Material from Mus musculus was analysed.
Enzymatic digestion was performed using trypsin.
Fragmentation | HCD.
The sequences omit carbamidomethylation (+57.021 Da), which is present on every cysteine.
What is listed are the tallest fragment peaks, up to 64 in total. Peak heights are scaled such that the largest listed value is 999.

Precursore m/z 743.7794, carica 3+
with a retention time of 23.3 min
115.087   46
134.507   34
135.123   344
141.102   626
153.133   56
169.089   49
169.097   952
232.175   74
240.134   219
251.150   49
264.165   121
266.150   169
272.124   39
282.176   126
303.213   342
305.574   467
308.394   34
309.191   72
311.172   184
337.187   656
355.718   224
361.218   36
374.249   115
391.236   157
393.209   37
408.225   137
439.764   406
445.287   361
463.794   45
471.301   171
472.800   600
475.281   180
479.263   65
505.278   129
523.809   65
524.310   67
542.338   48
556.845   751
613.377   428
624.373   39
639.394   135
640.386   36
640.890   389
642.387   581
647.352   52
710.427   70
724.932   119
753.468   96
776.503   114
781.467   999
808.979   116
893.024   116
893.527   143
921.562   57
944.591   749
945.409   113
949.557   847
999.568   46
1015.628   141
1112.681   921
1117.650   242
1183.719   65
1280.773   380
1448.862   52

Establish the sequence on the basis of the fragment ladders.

The 3+ precursor at m/z 743.7794 corresponds to a neutral mass of 2228.316 Da.

y series, reading in from the C-terminus, initial value water plus a proton (19.018):
y1 153.133: +134.115 = K(+6.02)
y2 282.176: +129.043 = E
y? 642.387: +360.211 = an unresolved gap
y? 776.503: +134.116 = K(+6.02)
y? 944.591: +168.088 = a gap that could be A + P
y? 1015.628: +71.037 = A
y? 1112.681: +97.053 = P
y? 1183.719: +71.038 = A
y? 1280.773: +97.054 = P
y? 1448.862: +168.089 = a gap that could be A + P
From the last y ion up to MH+: 780.46 = an unresolved gap

b series, N-terminal end first, starting from the mass of a proton (1.007):
b? 232.175: +231.168 = an unresolved gap
b? 303.213: +71.038 = A
b? 374.249: +71.036 = A
b? 445.287: +71.038 = A
b? 542.338: +97.051 = P
b? 613.377: +71.039 = A
b? 710.427: +97.050 = P
b? 781.467: +71.040 = A
b? 949.557: +168.090 = a gap that could be A + P
b? 1117.650: +168.093 = a gap that could be A + P

Partial sequence: <231.168>AAAPAPA<168.090>PAPA<168.088>K[Label:13C(6)]<360.211>EK[Label:13C(6)].

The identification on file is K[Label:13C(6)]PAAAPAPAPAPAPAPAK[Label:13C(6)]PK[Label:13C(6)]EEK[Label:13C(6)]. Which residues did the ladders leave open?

The gap of 231.168 is K[Label:13C(6)]P, calculated 231.168.
The gap of 168.090 is PA, calculated 168.090.
The gap of 168.088 is PA, calculated 168.090.
The gap of 360.211 is PK[Label:13C(6)]E, calculated 360.210.
Calculated mass 2228.312 Da; observed 2228.316 Da.

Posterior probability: 99%
Peaks accounted for:
  153.133 y1 +K[Label:13C(6)]
  282.176 y2 +E
  642.387 y5 +PK[Label:13C(6)]E
  776.503 y6 +K[Label:13C(6)]
  944.591 y8 +PA
  472.800 y8^2+
  1015.628 y9 +A
  1112.681 y10 +P
  556.845 y10^2+
  1183.719 y11 +A
  1280.773 y12 +P
  640.890 y12^2+
  1448.862 y14 +PA
  724.932 y14^2+
  808.979 y16^2+ +PA
  893.024 y18^2+ +PA
  232.175 b2 +K[Label:13C(6)]P
  303.213 b3 +A
  374.249 b4 +A
  445.287 b5 +A
  542.338 b6 +P
  613.377 b7 +A
  710.427 b8 +P
  355.718 b8^2+
  781.467 b9 +A
  391.236 b9^2+
  439.764 b10^2+ +P
  949.557 b11 +A
  475.281 b11^2+
  523.809 b12^2+ +P
  1117.650 b13 +A
  135.123 y1-H2O
  264.165 y2-H2O
  393.209 y3-H2O
  624.373 y5-H2O
  463.794 y8-H2O^2+
  753.468 a9
  921.562 a11
  141.102 internal PA-CO
  169.097 internal PA
  240.134 internal PAA
  266.150 internal PAP
  311.172 internal PAAA
  337.187 internal APAP
  361.218 internal PK[Label:13C(6)]E
  408.225 internal PAAAP
  471.301 internal PAPAK[Label:13C(6)]
  479.263 internal PAAAPA
  505.278 internal PAPAPA
  524.310 b12^2+ isotope
  893.527 y18^2+ isotope